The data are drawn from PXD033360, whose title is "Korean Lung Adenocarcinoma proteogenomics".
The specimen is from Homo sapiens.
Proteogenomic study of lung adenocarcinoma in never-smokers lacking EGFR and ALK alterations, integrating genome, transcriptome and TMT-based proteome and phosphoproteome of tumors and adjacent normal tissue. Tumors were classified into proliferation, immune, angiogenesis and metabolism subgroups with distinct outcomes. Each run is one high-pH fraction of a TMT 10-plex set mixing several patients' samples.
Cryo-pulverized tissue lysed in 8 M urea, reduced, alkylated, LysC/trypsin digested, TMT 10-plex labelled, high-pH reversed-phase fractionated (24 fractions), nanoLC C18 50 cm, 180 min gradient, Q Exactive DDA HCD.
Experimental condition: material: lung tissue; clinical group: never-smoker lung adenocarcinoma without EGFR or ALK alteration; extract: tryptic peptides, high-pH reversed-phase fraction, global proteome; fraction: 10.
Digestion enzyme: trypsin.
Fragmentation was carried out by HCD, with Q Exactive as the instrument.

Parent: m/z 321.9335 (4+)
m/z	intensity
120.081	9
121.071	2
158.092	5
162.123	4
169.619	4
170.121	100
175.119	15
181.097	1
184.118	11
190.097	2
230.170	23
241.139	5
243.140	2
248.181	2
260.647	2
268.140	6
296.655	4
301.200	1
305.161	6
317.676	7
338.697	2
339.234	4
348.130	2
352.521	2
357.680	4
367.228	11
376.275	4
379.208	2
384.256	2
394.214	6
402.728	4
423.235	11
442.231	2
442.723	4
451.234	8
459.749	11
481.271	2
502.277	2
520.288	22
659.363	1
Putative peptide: (+229.16)-HNQRPTFR
Confidence: 99%
Monoisotopic mass: 1283.7050 Da | Explained intensity: 54% | Bonds covered: 6 of 7 | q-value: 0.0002 | Species: Homo sapiens | Precursor neutral mass: 1283.705 Da
Assignments:
  230.170 cleaved tag
  520.288 y4
  175.119 y1
  184.118 b1 2+
  367.228 b1
  459.749 y7 2+
  423.235 y3
  120.081 F immonium
  451.234 y7-NH3 2+
  317.676 p-NH3 4+
  305.161 y2-NH3
  394.214 y6-NH3 2+
  241.139 b2 2+
  158.092 y1-NH3
  339.234 a1
  402.728 y6 2+
  296.655 b3-NH3 2+
  338.697 y5 2+
  502.277 y4-H2O
  481.271 b2
  260.647 y4 2+
  659.363 y5-NH3